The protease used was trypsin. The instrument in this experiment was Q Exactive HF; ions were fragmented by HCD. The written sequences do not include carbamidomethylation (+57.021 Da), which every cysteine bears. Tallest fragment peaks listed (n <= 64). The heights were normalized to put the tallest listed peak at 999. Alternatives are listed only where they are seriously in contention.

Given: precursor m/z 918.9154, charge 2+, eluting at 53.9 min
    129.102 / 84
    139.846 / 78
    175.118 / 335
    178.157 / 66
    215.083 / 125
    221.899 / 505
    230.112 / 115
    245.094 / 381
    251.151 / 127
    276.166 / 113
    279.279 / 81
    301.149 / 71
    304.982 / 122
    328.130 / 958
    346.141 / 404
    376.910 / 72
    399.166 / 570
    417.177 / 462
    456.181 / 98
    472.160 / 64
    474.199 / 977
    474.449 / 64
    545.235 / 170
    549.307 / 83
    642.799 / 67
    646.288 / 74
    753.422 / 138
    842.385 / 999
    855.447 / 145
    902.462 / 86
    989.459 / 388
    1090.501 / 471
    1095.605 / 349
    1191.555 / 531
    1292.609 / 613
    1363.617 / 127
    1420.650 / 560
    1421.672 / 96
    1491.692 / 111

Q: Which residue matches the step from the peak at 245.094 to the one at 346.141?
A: With a residue mass of 101.048, threonine (T) matches the gap of 101.047.

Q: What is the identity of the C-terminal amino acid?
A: Arginine, symbol R.

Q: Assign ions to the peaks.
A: 842.385 = y7; 474.199 = b5; 328.130 = b3-H2O; 1292.609 = y11; 399.166 = b4-H2O; 1420.650 = y13; 1191.555 = y10; 1090.501 = y9; 417.177 = b4; 346.141 = b3; 989.459 = y8; 245.094 = b2; 175.118 = y1; 545.235 = b6; 1363.617 = y12; 230.112 = internal TAG; 276.166 = y2; 1491.692 = y14; 456.181 = b5-H2O; 646.288 = b7; 301.149 = internal TAGA

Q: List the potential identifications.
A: (+42.01)-AMTAGATTTFPMSNHTR, probability 0.99

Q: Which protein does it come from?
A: Serine/threonine-protein kinase 38-like (Stk38l, Q7TSE6), residues 2 to 18.